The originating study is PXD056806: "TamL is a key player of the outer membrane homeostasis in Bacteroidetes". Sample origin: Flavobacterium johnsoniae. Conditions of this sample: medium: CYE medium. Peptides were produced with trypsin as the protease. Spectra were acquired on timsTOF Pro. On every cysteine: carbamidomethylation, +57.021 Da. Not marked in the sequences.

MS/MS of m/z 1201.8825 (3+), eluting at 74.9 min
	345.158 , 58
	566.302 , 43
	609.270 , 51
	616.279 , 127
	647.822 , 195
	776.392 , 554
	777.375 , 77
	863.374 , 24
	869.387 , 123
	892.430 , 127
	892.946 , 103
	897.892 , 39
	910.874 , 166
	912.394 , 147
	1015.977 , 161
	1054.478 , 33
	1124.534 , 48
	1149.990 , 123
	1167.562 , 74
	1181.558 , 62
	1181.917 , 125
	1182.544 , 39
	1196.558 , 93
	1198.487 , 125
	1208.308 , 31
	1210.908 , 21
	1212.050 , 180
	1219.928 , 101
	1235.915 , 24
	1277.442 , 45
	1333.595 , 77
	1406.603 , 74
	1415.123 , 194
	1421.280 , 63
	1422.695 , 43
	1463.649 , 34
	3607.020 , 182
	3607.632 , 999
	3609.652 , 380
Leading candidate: AAEHAEPYWTNSAFGGMPTYQLGANYPNDFVGK
Est. probability: 0.90
Other contenders: nothing close
Modified residues: none; Chemical formula: C164H227N41O50S; Matched intensity: 31%; Cleavages seen: 9 of 32; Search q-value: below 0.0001; From protein: Membrane protein YfhO (SAMN05444388_105170, A0A1M5NYH9); Protein's organism: Flavobacterium johnsoniae; Stretches of unproven order: A1-E6, P7-Y8, W9-N11, S12-M17, P18-Y20, A24-Y26, P27-K33
Peak annotations:
776.392 → y7
647.822 → y12 2+
1212.050 → b22 2+
910.874 → b17 2+
892.430 → y16 2+
869.387 → b8
1167.562 → y22 2+
1181.558 → y11
609.270 → b6
1124.534 → y10
1422.695 → y13